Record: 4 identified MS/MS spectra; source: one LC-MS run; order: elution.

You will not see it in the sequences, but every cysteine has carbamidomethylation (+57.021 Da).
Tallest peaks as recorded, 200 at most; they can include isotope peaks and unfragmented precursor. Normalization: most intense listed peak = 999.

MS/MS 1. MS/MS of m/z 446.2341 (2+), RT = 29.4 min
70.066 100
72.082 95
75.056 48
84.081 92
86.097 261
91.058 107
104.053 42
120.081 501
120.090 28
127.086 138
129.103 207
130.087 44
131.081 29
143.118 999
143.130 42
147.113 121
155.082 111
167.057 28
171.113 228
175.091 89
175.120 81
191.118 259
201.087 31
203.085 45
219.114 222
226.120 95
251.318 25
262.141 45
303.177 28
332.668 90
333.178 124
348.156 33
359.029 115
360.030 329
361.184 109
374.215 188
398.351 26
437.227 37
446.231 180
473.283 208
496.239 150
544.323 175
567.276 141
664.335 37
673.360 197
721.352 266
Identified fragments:
mz,ion
147.11,y1 +K
262.14,y2 +D
333.18,y3 +A
496.24,y4 +Y
567.28,y5 +A
664.34,y6 +P
332.67,y6^2
721.35,y7 +G
361.18,y7^2
171.11,b2 +GI
129.10,y1-H2O
130.09,y1-NH3
143.12,a2
437.23,p-H2O^2
446.23,p^2
127.09,internal-GP-CO
155.08,internal-GP
226.12,internal-GPA
70.07,P immonium
84.08,K-NH3 immonium
86.10,L/I immonium
Candidates, best first:
1) GIGPAYADK (confidence 0.99)
Bond coverage: 7 of 8
Observed mass: 890.454 Da
Probably mixed in: FAEAVAAGR (2+), giving y1 175.12, b2 219.11, y3 303.18, b3 348.16, y4 374.22, y5 473.28, y6 544.32, y7 673.36

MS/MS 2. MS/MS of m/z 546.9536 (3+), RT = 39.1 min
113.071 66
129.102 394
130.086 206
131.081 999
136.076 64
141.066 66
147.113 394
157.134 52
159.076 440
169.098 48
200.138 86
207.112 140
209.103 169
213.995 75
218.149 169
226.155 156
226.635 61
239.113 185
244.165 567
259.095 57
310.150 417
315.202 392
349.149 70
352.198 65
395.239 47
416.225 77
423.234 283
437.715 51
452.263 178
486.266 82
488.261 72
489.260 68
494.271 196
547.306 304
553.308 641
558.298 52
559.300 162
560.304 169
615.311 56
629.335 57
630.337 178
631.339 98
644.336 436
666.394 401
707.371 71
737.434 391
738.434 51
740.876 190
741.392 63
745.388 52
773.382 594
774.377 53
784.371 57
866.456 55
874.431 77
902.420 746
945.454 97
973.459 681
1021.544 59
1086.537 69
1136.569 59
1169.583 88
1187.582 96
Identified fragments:
mz,ion
147.11,y1 +K
244.17,y2 +P
315.20,y3 +A
452.26,y4 +H
226.64,y4^2
553.31,y5 +T
666.39,y6 +L
737.43,y7 +A
159.08,b2 +SA
416.23,b4 +TR
644.34,b6 +ID
773.38,b7 +E
902.42,b8 +E
973.46,b9 +A
1086.54,b10 +L
1187.58,b11 +T
129.10,y1-H2O
130.09,y1-NH3
226.16,y2-H2O
141.07,b2-H2O
1169.58,b11-H2O
131.08,a2
745.39,a7
874.43,a8
169.10,internal-AP
209.10,internal-HA
239.11,internal-TH
310.15,internal-THA
352.20,internal-LTH
423.23,internal-ALTH
486.27,internal-TRID
738.43,y7 isotope
Candidates, best first:
1) SATRIDEEALTHAPK (confidence 0.99)
Bond coverage: 11 of 14
Observed mass: 1637.839 Da

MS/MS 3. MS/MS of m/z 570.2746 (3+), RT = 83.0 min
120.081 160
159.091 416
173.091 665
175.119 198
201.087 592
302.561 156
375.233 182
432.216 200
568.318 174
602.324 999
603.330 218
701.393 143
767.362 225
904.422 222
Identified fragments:
mz,ion
175.12,y1 +R
375.23,y3 +SL
767.36,y6 +NYD
904.42,y7 +H
201.09,b2 +AE
173.09,a2
120.08,F immonium
159.09,W immonium
Candidates, best first:
1) AEITGFWHNYDSLR (confidence 0.90)
Bond coverage: 5 of 13
Observed mass: 1707.802 Da
Probably mixed in: FLHGLPGVDAVGLEQR (3+), giving y3 432.22, b5 568.32, y5 602.32, y6 701.39

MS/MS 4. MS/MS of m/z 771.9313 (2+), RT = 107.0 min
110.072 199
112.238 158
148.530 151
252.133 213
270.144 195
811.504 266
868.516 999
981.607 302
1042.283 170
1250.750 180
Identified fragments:
mz,ion
811.50,y7
868.52,y8 +G
981.61,y9 +I
1250.75,y12 +PTA
252.13,internal-PTA-H2O
270.14,internal-PTA
Candidates, best first:
1) EYPTAIGPVDLLVR (confidence 0.90)
Bond coverage: 4 of 13
Observed mass: 1541.848 Da

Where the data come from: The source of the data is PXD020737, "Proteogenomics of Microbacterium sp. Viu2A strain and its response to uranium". The sample is from Microbacterium sp. Shotgun proteomics of the bacterium Microbacterium sp. Viu2A exposed to 10 µM uranyl nitrate versus an unexposed control. Cells were sampled 30 min, 4 h and 24 h after exposure, and proteins were identified against a database derived from the strain's complete genome. Conditions of this sample: strain: Viu2A. The protease used was trypsin. Spectra from Q Exactive HF.